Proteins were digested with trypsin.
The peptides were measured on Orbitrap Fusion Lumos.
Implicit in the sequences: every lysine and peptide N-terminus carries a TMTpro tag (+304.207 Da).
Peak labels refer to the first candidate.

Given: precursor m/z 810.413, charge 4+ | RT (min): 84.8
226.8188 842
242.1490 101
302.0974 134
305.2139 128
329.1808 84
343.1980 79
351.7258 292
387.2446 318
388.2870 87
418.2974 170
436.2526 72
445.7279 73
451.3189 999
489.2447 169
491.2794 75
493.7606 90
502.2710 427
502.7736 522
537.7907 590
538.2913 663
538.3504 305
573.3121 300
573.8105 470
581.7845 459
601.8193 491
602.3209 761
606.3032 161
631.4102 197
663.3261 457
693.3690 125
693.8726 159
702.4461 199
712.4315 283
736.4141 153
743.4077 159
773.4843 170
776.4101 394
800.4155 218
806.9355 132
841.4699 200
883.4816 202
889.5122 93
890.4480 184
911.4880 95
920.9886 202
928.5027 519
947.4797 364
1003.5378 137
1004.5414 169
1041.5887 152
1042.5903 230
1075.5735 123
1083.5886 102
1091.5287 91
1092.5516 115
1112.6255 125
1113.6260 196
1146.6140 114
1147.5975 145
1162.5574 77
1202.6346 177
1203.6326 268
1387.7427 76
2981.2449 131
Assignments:
- 451.3189: y1 +K
- 538.3504: y2 +S
- 343.1980: y3 2+ +M(ox)
- 800.4155: y4 +D
- 947.4797: y5 +F
- 1147.5975: y7 +SI
- 491.2794: b2 +DA
- 606.3032: b3 +N(deam)
- 663.3261: b4 +G
- 776.4101: b5 +I
- 890.4480: b6 +N
- 1091.5287: b8 +SN
- 1162.5574: b9 +A
- 736.4141: y4-CH4SO
- 883.4816: y5-CH4SO
- 329.1808: SLQ internal
- 305.2139: whole tag
Match: DAN(deam)GINSNATSASLQLTQSIFDM(ox)SK - 0.98
Modified residues: deamidation on N3 and oxidation on M23 | Monoisotopic mass: 3237.6320 Da | Backbone bonds with an ion: 13 of 24